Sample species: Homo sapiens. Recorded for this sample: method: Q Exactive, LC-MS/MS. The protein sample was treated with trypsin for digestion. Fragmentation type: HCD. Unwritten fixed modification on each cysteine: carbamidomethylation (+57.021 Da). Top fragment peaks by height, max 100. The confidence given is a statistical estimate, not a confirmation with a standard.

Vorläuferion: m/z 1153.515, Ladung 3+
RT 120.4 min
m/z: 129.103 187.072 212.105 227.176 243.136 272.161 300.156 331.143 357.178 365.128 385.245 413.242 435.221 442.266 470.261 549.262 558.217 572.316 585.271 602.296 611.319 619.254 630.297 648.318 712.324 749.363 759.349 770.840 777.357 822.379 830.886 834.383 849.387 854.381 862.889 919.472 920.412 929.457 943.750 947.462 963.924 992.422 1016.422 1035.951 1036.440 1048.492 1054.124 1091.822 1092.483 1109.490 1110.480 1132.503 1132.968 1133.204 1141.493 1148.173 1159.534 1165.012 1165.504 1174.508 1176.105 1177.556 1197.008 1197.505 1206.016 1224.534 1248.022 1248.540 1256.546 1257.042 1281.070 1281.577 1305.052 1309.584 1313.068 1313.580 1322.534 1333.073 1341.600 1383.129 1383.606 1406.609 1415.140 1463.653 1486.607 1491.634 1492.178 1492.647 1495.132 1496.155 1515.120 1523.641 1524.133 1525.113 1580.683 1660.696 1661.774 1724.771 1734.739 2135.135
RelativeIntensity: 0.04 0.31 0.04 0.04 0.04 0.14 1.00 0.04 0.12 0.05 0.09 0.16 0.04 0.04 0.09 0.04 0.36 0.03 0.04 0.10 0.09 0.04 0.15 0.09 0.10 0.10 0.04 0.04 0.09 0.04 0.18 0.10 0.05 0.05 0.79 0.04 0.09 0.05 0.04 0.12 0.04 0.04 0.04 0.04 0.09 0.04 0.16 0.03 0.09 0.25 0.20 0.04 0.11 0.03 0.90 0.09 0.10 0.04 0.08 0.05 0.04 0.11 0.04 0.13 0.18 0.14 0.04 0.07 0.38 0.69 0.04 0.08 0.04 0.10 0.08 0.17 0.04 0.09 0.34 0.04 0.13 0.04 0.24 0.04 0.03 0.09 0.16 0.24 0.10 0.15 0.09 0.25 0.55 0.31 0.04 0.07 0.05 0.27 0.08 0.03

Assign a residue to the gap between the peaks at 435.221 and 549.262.
Peak-to-peak difference 114.041; matches asparagine (N), residue mass 114.043.

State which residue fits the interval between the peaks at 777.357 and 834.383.
The residue matching the gap of 57.026 is glycine (G), residue mass 57.021.

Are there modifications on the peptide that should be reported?
Yes, report oxidation on M21.

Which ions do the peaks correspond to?
435.221 y4 | 549.262 y5 | 712.324 y6 | 849.387 y7 | 920.412 y8 | 770.840 y13 2+ | 1724.771 y15 | 862.889 y15 2+ | 963.924 y17 2+ | 992.422 y18 2+ | 1035.951 y19 2+ | 1141.493 y21 2+ | 1206.016 y22 2+ | 1256.546 y23 2+ | 1313.068 y24 2+ | 1341.600 y25 2+ | 1415.140 y26 2+ | 1495.132 y27 2+ | 1523.641 y28 2+ | 187.072 b2 | 300.156 b3 | 413.242 b4 | 470.261 b5 | 630.297 b6 | 777.357 b7 | 834.383 b8 | 947.462 b9 | 1177.556 b11 | 1734.739 b17 | 129.103 y1-H2O | 830.886 y15-CH4SO 2+ | 854.381 y15-NH3 2+ | 1109.490 y21-CH4SO 2+ | 1132.503 y21-H2O 2+ | 1132.968 y21-NH3 2+ | 1197.008 y22-H2O 2+ | 1197.505 y22-NH3 2+ | 1224.534 y23-CH4SO 2+ | 1248.022 y23-NH3 2+ | 1309.584 y25-CH4SO 2+ | 1333.073 y25-NH3 2+ | 1383.129 y26-CH4SO 2+ | 1406.609 y26-NH3 2+ | 1486.607 y27-NH3 2+ | 1515.120 y28-NH3 2+ | 759.349 b7-H2O | 929.457 b9-H2O | 1159.534 b11-H2O | 272.161 a3 | 385.245 a4 | 442.266 a5 | 602.296 a6 | 749.363 a7 | 919.472 a9 | 212.105 internal-PN | 227.176 internal-LL | 243.136 internal-EL | 331.143 internal-LGC | 365.128 internal-GCF | 558.217 internal-PNSGSD | 1257.042 y23 2+ isotope | 1313.580 y24 2+ isotope | 1524.133 y28 2+ isotope

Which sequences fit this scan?
GELLGCFGLTEPNSGSDPSSM(ox)ETRAHYNSSNK
Confidence in the match: very strong, 99%

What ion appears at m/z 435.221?
m/z 435.221 is labelled y4, which refers to the last 4 residues (SSNK), charge 1+.

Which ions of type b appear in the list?
b2, b3, b4, b5, b6, b7, b8, b9, b11 and b17.

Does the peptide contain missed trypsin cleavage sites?
No cut occurred after R24, so the count is 1.